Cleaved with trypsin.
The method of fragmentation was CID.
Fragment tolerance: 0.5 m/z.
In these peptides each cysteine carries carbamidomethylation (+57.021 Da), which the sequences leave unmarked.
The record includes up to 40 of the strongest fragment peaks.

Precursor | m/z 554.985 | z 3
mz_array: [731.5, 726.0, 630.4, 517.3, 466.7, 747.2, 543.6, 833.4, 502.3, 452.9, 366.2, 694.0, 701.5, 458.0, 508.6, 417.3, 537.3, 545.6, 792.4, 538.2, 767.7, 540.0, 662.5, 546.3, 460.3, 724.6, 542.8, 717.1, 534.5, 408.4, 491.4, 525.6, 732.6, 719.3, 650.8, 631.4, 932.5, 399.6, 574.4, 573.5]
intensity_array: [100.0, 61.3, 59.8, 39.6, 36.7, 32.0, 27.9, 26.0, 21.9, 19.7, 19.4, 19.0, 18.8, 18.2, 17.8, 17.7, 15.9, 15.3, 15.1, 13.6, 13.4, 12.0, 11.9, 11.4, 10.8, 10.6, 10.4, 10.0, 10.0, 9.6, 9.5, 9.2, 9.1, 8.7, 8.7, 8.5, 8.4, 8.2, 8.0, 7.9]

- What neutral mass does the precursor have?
  The expression (m/z − 1.00728) × 3 evaluates to 1661.933 Da.

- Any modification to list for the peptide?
  Negative.

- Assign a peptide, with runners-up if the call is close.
  #1 NFKEVTNVTGIVLTK - firm, 99%

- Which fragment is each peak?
  460.3	y4
573.5	y5
630.4	y6
731.5	y7
366.2	y7^2
701.5	y13^2
719.3	b6
833.4	b7
417.3	b7^2
932.5	b8
466.7	b8^2
546.3	b10^2
502.3	b4-17
408.4	b7-18^2
517.3	b9^2 or y14^3
631.4	y6 13C
732.6	y7 13C